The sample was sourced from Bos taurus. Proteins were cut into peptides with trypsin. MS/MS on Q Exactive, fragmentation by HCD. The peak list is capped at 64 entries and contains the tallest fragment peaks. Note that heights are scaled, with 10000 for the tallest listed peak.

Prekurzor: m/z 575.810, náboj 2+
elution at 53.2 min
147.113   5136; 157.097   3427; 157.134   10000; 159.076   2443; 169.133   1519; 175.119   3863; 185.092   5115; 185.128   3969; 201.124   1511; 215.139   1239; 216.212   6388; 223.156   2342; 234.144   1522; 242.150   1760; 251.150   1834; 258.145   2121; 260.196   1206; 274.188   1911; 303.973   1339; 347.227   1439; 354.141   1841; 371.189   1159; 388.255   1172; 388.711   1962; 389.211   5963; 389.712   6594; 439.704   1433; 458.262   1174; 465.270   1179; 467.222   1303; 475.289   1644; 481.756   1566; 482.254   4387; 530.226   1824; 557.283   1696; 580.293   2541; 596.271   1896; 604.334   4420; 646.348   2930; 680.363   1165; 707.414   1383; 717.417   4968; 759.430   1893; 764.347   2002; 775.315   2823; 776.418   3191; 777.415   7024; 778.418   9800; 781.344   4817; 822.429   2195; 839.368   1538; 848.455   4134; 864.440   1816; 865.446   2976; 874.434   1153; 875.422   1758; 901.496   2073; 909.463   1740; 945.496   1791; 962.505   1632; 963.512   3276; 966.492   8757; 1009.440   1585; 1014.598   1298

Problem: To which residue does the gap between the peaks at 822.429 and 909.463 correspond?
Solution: For a gap of 87.034, the match is serine (S), with residue mass 87.032.

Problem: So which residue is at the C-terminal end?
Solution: Lysine (K)

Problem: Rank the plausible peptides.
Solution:
- ALGSDTAFLQK, probability 99%

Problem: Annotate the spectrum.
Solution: 147.113 y1 | 157.134 a2 | 185.128 b2 | 242.150 b3 | 258.145 y2-NH3 | 388.255 y3 | 707.414 y6 | 822.429 y7 | 909.463 y8 | 966.492 y9